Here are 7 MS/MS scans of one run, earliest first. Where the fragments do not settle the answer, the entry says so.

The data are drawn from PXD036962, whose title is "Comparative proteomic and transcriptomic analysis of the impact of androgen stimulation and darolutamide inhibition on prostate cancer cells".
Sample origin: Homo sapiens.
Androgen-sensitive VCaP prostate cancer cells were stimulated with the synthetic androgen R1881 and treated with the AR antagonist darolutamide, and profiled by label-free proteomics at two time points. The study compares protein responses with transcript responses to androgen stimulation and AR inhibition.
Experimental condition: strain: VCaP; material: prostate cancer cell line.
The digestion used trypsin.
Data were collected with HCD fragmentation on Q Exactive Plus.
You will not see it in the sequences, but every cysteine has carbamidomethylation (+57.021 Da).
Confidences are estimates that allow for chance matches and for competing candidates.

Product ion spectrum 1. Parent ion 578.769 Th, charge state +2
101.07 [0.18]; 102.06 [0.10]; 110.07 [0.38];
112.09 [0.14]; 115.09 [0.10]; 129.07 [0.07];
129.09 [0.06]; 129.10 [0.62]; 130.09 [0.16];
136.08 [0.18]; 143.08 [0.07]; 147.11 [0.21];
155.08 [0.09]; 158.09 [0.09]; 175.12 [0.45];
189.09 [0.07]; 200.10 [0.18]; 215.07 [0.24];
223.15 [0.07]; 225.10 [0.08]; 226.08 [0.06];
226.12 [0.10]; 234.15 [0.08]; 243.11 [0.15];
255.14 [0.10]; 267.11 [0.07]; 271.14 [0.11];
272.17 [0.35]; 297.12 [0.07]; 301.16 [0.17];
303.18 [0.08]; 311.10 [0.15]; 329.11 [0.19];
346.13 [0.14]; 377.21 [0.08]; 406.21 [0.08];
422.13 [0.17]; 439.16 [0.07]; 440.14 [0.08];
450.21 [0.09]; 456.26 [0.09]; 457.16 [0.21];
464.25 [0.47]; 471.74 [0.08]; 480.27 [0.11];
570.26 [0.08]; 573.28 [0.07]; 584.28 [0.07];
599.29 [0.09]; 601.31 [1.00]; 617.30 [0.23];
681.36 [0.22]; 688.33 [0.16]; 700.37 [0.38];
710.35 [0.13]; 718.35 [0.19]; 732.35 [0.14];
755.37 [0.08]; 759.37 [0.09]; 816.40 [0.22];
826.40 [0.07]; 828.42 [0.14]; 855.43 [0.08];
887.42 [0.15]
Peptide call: (fo)-DANQVHSTTR [moderate]
Assignments: {"immonium Q": 101.07, "immonium H": 110.07, "immonium R-NH3": 112.09, "y1-NH3+": 158.09, "y1+": 175.12, "internal-ST": 189.09, "b2+": 215.07, "internal-HS": 225.10, "internal-NQ": 243.11, "y5++": 301.16, "b3-H2O+": 311.10, "b3+": 329.11, "y3+": 377.21, "y7-NH3++": 406.21, "b4-H2O+": 439.16, "b4-NH3+": 440.14, "b4+": 457.16, "y4+": 464.25, "y8++": 471.74, "parent-NH3++": 570.26, "y5-NH3+": 584.28, "y5+": 601.31, "y6+": 700.37}

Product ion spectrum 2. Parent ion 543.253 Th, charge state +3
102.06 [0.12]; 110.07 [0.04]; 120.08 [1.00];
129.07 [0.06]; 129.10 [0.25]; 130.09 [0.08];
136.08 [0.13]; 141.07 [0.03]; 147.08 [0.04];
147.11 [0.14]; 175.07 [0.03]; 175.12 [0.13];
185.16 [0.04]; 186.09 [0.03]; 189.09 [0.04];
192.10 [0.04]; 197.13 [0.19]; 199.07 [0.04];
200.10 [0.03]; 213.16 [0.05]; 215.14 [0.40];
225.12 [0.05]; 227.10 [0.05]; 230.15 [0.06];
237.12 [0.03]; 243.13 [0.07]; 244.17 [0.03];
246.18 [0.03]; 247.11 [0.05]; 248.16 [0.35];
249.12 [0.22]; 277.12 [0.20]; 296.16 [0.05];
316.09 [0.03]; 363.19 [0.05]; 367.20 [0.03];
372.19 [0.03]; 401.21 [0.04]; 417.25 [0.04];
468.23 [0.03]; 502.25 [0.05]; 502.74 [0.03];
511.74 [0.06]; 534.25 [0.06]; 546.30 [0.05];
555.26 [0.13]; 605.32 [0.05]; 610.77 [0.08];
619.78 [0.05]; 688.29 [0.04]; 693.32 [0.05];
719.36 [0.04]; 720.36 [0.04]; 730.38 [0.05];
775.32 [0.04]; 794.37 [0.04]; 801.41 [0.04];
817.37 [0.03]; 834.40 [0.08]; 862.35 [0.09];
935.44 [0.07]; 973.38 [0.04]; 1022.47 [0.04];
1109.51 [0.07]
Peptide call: ELFESSTNN(deam)NKDTK [moderate]; alternatively ELFESSTN(deam)NNKDTK [very weak]
Positional isomers that this scan does not fully resolve.
Assignments for the first candidate: {"a1+": 102.06, "immonium F": 120.08, "y1-H2O+": 129.10, "y1-NH3+": 130.09, "internal-SS-CO": 147.08, "y1+": 147.11, "internal-SS": 175.07, "internal-ST": 189.09, "a2+": 215.14, "b2-H2O+": 225.12, "y2-H2O+": 230.15, "b2+": 243.13, "y2+": 248.16, "internal-FE-CO": 249.12, "internal-FE": 277.12, "y3+": 363.19, "b3-H2O+": 372.19, "y8++": 468.23, "y9-H2O++": 502.74, "y9++": 511.74, "y10++": 555.26, "y5+": 605.32, "y11-H2O++": 610.77, "y11++": 619.78, "b6+": 693.32, "y6+": 720.36, "y7-NH3+": 817.37, "y7+": 834.40, "y8+": 935.44, "y9+": 1022.47, "y10+": 1109.51}

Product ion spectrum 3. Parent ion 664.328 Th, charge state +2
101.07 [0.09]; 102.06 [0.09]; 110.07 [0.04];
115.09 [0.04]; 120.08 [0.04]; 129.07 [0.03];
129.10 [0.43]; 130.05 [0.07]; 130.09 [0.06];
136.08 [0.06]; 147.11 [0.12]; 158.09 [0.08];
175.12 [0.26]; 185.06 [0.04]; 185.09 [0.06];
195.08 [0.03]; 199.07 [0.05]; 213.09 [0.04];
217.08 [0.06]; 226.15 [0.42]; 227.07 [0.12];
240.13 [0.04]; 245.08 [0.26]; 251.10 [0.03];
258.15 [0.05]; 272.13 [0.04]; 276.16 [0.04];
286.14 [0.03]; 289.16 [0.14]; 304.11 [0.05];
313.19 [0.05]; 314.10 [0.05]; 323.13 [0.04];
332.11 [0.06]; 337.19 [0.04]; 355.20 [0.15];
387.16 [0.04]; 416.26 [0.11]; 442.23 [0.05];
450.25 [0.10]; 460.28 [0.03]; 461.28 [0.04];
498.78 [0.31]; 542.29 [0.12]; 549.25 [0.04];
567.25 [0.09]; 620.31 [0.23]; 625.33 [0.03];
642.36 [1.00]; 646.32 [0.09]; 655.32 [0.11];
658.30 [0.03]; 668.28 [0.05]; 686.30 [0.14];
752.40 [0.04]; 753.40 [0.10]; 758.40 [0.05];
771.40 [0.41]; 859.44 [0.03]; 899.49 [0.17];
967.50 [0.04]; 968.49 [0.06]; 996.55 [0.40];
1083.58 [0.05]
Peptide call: (fo)-SESPKEPEQLR [strong]
Assignments: {"immonium Q": 101.07, "immonium E": 102.06, "y1-NH3+": 158.09, "y1+": 175.12, "internal-SP": 185.09, "a2+": 217.08, "internal-PK": 226.15, "b2-H2O+": 227.07, "internal-KE-H2O": 240.13, "b2+": 245.08, "internal-KE": 258.15, "a3+": 304.11, "internal-SPK": 313.19, "b3-H2O+": 314.10, "b3+": 332.11, "internal-PKE-H2O": 337.19, "internal-PKE": 355.20, "y3+": 416.26, "internal-ESPK": 442.23, "y7++": 450.25, "y8++": 498.78, "y9++": 542.29, "y5-NH3+": 625.33, "y5+": 642.36, "parent-H2O++": 655.32, "a6+": 658.30, "b6-H2O+": 668.28, "b6+": 686.30, "y6-H2O+": 753.40, "y6+": 771.40, "y7+": 899.49, "y8+": 996.55, "y9+": 1083.58}

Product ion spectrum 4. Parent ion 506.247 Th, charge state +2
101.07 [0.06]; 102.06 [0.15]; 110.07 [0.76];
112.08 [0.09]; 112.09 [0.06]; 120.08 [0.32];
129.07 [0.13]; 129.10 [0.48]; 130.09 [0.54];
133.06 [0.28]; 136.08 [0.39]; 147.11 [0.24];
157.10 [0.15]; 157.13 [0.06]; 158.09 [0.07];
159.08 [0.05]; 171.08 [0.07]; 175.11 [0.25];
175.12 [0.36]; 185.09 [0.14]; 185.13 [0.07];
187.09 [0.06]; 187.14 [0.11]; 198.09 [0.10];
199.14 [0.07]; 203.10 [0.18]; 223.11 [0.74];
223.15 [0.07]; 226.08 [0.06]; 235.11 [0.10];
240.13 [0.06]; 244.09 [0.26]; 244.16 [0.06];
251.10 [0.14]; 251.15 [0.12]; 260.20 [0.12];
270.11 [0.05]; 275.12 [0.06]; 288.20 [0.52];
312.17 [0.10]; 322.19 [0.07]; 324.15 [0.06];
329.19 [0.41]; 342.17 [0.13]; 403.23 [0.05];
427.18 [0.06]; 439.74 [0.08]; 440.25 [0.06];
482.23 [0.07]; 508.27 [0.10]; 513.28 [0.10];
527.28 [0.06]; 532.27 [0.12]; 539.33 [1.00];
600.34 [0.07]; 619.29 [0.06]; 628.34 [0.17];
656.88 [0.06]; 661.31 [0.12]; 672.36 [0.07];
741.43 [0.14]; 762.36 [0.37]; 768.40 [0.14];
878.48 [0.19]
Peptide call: N(deam)QNDPLPGR [moderate]; alternatively NQ(deam)NDPLPGR [very weak]
Positional isomers that this scan does not fully resolve.
Assignments for the first candidate: {"immonium Q": 101.07, "immonium R-NH3": 112.09, "y1-NH3+": 158.09, "y1+": 175.12, "b2-H2O+": 226.08, "b2+": 244.09, "y3-NH3+": 312.17, "y3+": 329.19, "y5+": 539.33, "y7+": 768.40}

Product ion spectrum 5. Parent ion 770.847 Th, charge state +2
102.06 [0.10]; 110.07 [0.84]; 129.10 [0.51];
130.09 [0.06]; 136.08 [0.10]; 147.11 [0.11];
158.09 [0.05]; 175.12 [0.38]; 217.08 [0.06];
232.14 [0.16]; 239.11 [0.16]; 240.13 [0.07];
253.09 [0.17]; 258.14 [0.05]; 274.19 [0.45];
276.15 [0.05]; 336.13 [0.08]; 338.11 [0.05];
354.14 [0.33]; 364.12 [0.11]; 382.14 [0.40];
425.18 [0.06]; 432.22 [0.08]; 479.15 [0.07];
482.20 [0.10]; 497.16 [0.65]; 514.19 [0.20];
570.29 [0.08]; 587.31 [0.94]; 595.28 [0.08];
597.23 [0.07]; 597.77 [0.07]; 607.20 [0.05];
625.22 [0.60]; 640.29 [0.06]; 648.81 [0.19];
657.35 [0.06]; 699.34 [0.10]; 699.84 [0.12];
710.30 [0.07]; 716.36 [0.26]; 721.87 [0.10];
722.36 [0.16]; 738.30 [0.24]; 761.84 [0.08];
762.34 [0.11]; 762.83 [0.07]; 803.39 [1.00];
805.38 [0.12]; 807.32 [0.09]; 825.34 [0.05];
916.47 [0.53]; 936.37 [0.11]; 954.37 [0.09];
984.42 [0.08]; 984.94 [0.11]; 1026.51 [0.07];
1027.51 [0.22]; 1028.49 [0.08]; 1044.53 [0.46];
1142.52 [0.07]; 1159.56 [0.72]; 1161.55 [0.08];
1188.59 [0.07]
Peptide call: (fo)-DTHDQLSEPSEVR [strong]
Assignments: {"immonium E": 102.06, "immonium H": 110.07, "y1-NH3+": 158.09, "y1+": 175.12, "a2+": 217.08, "internal-TH": 239.11, "internal-HD": 253.09, "y2+": 274.19, "a3+": 354.14, "b3-H2O+": 364.12, "b3+": 382.14, "b4-H2O+": 479.15, "internal-THDQ": 482.20, "b4+": 497.16, "y5-NH3+": 570.29, "y5+": 587.31, "a5+": 597.23, "b5-H2O+": 607.20, "b5+": 625.22, "y11-NH3++": 640.29, "y11++": 648.81, "y12++": 699.34, "y12++ isotope": 699.84, "y6+": 716.36, "b6+": 738.30, "parent-H2O++": 761.84, "parent-NH3++": 762.34, "y7+": 803.39, "b7-H2O+": 807.32, "b7+": 825.34, "y8+": 916.47, "b8-H2O+": 936.37, "b8+": 954.37, "y9-NH3+": 1027.51, "y9+": 1044.53, "y10-NH3+": 1142.52, "y10+": 1159.56}

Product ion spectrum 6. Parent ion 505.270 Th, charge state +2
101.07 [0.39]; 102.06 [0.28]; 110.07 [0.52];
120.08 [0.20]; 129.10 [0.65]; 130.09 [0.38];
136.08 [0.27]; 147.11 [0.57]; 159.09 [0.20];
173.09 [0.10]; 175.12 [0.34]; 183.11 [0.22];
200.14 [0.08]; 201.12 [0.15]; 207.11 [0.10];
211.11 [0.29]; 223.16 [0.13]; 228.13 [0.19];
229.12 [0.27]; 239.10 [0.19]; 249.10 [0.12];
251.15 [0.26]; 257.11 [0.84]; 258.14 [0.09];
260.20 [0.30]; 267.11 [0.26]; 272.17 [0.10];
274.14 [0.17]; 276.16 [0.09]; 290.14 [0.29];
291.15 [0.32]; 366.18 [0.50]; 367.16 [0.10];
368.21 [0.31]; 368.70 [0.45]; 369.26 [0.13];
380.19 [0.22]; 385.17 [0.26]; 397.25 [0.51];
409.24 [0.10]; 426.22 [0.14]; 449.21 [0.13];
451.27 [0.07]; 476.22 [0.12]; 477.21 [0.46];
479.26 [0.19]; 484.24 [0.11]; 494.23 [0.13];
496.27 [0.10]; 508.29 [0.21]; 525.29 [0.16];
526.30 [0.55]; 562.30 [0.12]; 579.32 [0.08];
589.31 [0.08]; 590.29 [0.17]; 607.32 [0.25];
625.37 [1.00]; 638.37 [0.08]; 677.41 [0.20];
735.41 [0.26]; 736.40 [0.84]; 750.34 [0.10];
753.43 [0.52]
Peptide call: (fo)-EVQVEHIK [moderate]
Assignments: {"immonium Q": 101.07, "immonium E": 102.06, "immonium H": 110.07, "y1-H2O+": 129.10, "y1-NH3+": 130.09, "y1+": 147.11, "internal-VQ-CO": 200.14, "internal-HI-CO": 223.16, "internal-VQ": 228.13, "a2+": 229.12, "b2-H2O+": 239.10, "internal-EH-H2O": 249.10, "internal-HI": 251.15, "b2+": 257.11, "y2+": 260.20, "internal-EH": 267.11, "internal-VEH": 366.18, "b3-H2O+": 367.16, "y6-H2O++": 368.21, "y6-NH3++": 368.70, "internal-EHI": 380.19, "b3+": 385.17, "y3+": 397.25, "internal-VEHI": 479.26, "b4+": 484.24, "internal-QVEH": 494.23, "parent-H2O++": 496.27, "y4-H2O+": 508.29, "y4+": 526.30, "y5+": 625.37, "y6-H2O+": 735.41, "y6-NH3+": 736.40, "b6+": 750.34, "y6+": 753.43}

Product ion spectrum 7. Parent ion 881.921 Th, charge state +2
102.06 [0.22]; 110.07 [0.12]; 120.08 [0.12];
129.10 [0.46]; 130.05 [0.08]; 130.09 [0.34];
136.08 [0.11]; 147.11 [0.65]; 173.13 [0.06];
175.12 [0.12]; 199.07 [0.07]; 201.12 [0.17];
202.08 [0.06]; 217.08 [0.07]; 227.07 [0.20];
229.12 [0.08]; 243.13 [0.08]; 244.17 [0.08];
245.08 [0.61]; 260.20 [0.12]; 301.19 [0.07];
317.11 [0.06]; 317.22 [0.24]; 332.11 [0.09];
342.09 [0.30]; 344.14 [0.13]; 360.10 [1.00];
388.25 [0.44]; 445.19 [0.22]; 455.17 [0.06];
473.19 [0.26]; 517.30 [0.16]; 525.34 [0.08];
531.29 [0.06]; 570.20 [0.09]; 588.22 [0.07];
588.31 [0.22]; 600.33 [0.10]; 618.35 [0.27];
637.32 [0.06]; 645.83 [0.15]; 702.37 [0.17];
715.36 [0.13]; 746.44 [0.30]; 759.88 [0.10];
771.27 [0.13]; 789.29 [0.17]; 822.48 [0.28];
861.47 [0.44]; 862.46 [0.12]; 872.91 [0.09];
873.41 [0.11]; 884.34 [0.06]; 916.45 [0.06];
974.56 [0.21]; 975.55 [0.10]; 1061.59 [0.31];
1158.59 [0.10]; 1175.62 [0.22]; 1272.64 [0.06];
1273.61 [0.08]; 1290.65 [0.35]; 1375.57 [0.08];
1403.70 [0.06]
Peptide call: (fo)-SEDLDNSIDKTEAGIK [moderate]
Assignments: {"immonium E": 102.06, "y1-H2O+": 129.10, "y1-NH3+": 130.09, "y1+": 147.11, "internal-SI-CO": 173.13, "internal-SI": 201.12, "internal-NS": 202.08, "a2+": 217.08, "b2-H2O+": 227.07, "internal-DL": 229.12, "b2+": 245.08, "y2+": 260.20, "internal-DNS": 317.11, "y3+": 317.22, "a3+": 332.11, "b3-H2O+": 342.09, "internal-DLD": 344.14, "b3+": 360.10, "y4+": 388.25, "a4+": 445.19, "b4-H2O+": 455.17, "b4+": 473.19, "y5+": 517.30, "y10++": 531.29, "b5-H2O+": 570.20, "y11++": 588.31, "y6-H2O+": 600.33, "y6+": 618.35, "y12-NH3++": 637.32, "y12++": 645.83, "y13++": 702.37, "y7+": 746.44, "y14++": 759.88, "b7-H2O+": 771.27, "b7+": 789.29, "y8+": 861.47, "parent-H2O++": 872.91, "parent-NH3++": 873.41, "y9+": 974.56, "y10+": 1061.59, "y11-NH3+": 1158.59, "y11+": 1175.62, "y12-H2O+": 1272.64, "y12-NH3+": 1273.61, "y12+": 1290.65}